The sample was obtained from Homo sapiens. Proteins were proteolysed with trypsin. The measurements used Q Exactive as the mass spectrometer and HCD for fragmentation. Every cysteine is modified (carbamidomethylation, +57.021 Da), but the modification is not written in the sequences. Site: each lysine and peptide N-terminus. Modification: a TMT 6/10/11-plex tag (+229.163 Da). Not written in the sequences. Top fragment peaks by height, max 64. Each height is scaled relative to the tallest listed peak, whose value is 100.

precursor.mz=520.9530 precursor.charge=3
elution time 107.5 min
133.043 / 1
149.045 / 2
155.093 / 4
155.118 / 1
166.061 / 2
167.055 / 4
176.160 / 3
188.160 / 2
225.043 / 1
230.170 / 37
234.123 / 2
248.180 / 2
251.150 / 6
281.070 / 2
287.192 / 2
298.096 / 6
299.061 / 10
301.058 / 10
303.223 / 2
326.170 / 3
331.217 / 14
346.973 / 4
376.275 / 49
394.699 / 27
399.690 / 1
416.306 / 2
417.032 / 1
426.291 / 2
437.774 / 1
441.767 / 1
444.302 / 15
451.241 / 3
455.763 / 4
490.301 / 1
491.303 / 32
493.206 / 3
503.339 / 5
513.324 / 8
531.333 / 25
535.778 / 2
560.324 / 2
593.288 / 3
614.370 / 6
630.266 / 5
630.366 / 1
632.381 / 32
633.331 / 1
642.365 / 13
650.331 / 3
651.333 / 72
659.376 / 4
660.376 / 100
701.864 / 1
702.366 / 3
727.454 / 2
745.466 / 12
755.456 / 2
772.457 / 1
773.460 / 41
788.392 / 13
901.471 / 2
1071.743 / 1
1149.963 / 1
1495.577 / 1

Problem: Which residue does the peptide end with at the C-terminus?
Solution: Residue: lysine (K).

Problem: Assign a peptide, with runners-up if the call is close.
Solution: TLSELHCDK
Probability correct: 99%

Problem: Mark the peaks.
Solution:
m/z 660.376: b4
m/z 651.333: y3
m/z 376.275: y1
m/z 773.460: b5
m/z 230.170: whole tag
m/z 491.303: y2
m/z 632.381: a4
m/z 394.699: y4²⁺
m/z 531.333: b3
m/z 444.302: b2
m/z 331.217: b1
m/z 788.392: y4
m/z 642.365: b4-H2O
m/z 745.466: a5
m/z 513.324: b3-H2O
m/z 251.150: internal-LH
m/z 298.096: internal-HC
m/z 503.339: a3
m/z 455.763: b6²⁺
m/z 326.170: y3²⁺
m/z 593.288: b8²⁺
m/z 451.241: y5²⁺
m/z 303.223: a1
m/z 535.778: b7²⁺
m/z 901.471: y5
m/z 416.306: a2
m/z 426.291: b2-H2O
m/z 755.456: b5-H2O
m/z 133.043: imm. C(cam)

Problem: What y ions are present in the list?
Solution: y1, y2, y3, y4 and y5.

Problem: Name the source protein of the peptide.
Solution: Hemoglobin subunit beta (HBB, P68871), residues 88 to 96.

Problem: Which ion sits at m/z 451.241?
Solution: m/z 451.241, ion y5²⁺, the last 5 residues (LHCDK), charge 2+.